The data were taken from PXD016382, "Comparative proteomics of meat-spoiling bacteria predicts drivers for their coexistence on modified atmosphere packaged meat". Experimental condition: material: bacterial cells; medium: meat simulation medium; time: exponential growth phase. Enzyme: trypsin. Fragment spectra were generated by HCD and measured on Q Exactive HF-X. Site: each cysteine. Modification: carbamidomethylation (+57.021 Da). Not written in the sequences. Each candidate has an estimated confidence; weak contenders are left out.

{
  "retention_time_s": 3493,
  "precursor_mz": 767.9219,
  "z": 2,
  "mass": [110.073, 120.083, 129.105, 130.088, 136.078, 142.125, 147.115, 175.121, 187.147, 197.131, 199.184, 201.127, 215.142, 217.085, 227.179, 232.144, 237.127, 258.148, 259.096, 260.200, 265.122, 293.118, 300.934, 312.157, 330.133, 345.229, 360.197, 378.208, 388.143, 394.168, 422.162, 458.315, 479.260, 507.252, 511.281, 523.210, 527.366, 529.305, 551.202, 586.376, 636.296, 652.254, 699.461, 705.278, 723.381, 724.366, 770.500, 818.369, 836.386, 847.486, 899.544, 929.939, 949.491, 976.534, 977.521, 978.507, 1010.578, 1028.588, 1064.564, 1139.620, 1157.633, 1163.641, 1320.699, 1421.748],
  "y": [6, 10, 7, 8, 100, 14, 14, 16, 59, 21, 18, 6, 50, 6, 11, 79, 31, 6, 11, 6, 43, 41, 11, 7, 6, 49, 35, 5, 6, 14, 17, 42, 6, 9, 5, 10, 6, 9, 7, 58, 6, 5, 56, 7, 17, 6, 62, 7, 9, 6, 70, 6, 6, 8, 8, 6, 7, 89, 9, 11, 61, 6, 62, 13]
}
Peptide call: ITYEEEALQIIGR
ID confidence: high
Other contenders: none found
Calculated monoisotopic mass: 1533.8039 Da
Precursor error: +16.5 ppm
Share of listed intensity explained: 84%
Backbone bonds with an ion: 12 of 12
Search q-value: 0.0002
Precursor neutral mass: 1533.829 Da
Explained peaks: 175.12 [y1 +R]; 232.14 [y2 +G]; 345.23 [y3 +I]; 458.32 [y4 +I]; 586.38 [y5 +Q]; 699.46 [y6 +L]; 770.50 [y7 +A]; 899.54 [y8 +E]; 1028.59 [y9 +E]; 1157.63 [y10 +E]; 1320.70 [y11 +Y]; 1421.75 [y12 +T]; 215.14 [b2 +IT]; 378.21 [b3 +Y]; 507.25 [b4 +E]; 636.30 [b5 +E]; 836.39 [b7 +EA]; 1010.58 [y9-H2O]; 1139.62 [y10-H2O]; 197.13 [b2-H2O]; 360.20 [b3-H2O]; 818.37 [b7-H2O]; 187.15 [a2]; 479.26 [a4]; 199.18 [int. II-CO]; 227.18 [int. II]; 237.13 [int. TY-CO]; 259.10 [int. EE]; 265.12 [int. TY]; 293.12 [int. YE]; 330.13 [int. EEA]; 388.14 [int. EEE]; 394.17 [int. TYE]; 422.16 [int. YEE]; 523.21 [int. TYEE]; 136.08 [immonium Y]